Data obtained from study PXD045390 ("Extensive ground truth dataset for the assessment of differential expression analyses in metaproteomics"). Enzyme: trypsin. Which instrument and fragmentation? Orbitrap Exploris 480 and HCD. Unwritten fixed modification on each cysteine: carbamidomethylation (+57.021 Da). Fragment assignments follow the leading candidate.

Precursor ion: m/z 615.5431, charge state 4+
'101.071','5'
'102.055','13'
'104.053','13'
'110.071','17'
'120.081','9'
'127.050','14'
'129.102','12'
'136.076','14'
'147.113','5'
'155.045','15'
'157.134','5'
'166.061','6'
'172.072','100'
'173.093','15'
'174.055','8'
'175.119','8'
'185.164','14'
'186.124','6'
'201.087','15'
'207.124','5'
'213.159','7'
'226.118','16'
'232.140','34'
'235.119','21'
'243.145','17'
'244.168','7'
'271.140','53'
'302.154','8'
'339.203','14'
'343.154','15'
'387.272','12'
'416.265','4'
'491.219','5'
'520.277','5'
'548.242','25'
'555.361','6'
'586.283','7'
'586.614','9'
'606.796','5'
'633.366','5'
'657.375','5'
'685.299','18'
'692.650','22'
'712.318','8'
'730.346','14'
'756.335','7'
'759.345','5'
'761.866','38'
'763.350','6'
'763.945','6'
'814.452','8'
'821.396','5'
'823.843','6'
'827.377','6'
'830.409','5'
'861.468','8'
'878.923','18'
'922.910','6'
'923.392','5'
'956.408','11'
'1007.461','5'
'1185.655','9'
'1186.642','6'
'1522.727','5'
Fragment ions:
y1+: 175.119
y2+: 232.140
y5+: 491.219
y6+: 548.242
y7+: 685.299
y7++: 343.154
y8+: 756.335
y9+: 827.377
y15+: 1522.727
y15++: 761.866
y17++: 878.923
y17+++: 586.283
y20+++: 692.650
y21+++: 730.346
b2+: 172.072
b3+: 271.140
y16-H2O++: 821.396
b2-NH3+: 155.045
a3+: 243.145
int(EA-CO): 173.093
int(VL-CO): 185.164
int(EA): 201.087
int(PH-CO): 207.124
int(VL): 213.159
int(PH): 235.119
int(LGM): 302.154
E immonium: 102.055
M immonium: 104.053
H immonium: 110.071
y17+++ isotope: 586.614
Best candidate: GNVLGMMPHPENLIEAAHGGSDGR
Posterior probability: 0.99
PTMs: none
Calculated monoisotopic mass: 2458.1482 Da
Intensity explained: 68%
Backbone bonds with an ion: 12 of 23
Precursor neutral mass: 2458.143 Da